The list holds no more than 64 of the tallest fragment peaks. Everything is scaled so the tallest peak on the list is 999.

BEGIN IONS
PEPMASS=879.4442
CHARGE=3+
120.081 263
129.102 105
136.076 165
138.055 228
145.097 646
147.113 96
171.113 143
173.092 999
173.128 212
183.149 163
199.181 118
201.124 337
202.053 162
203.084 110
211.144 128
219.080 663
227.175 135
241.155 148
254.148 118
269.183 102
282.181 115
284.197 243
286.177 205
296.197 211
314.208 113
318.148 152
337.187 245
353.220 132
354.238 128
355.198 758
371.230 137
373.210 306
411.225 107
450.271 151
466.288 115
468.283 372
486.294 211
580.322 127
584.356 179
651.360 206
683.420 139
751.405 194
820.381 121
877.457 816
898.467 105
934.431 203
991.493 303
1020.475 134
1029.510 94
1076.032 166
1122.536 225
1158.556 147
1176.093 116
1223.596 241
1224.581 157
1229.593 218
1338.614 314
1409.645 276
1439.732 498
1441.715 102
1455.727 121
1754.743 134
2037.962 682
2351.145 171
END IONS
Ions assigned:
m/z 173.092: b(2)
m/z 877.457: y(7)
m/z 355.198: b(4)-H2O
m/z 2037.962: y(18)
m/z 145.097: a(2)
m/z 468.283: b(5)-H2O
m/z 201.124: IS internal
m/z 1338.614: y(11)
m/z 373.210: b(4)
m/z 991.493: y(8)
m/z 1409.645: y(12)
m/z 284.197: LLG internal
m/z 1223.596: y(10)
m/z 1122.536: y(9)
m/z 173.128: IS-CO internal
m/z 296.197: ISL-H2O internal
m/z 486.294: b(5)
m/z 651.360: y(5)
m/z 286.177: b(3)
m/z 934.431: y(16)²⁺
m/z 2351.145: y(21)
m/z 1076.032: y(19)²⁺
m/z 136.076: immonium Y
m/z 171.113: LG internal
m/z 371.230: SLLG internal
m/z 227.175: LL internal
m/z 580.322: y(4)
m/z 820.381: y(14)²⁺
m/z 199.181: LL-CO internal
m/z 1176.093: y(21)²⁺
m/z 314.208: ISL internal
m/z 129.102: y(1)-H2O
m/z 147.113: y(1)
Top candidate: TAISLLGLLDSE(me)ADTMNPEANYRK
Match confidence: 85%
Close rivals: other (15%)
Chemical formula: C113H186N30O40S
Monoisotopic mass: 2635.3163 Da
Mass error: -2.1 ppm
Bonds covered: 16 of 23
Species: Bacillus subtilis
Residues the ladder does not order: T1-A2, G7-L8, L9-D10, S11-E12, P18-E19, N21-R23

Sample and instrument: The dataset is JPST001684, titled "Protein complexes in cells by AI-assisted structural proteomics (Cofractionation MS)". The origin of the sample is Bacillus subtilis subsp. subtilis str. 168. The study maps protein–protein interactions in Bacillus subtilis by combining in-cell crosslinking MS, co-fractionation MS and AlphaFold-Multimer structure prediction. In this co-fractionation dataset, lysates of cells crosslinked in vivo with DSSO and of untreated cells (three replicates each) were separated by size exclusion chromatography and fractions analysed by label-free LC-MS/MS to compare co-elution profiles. Sample conditions: strain: 168. Protease for the digest: trypsin. Acquired on Q Exactive.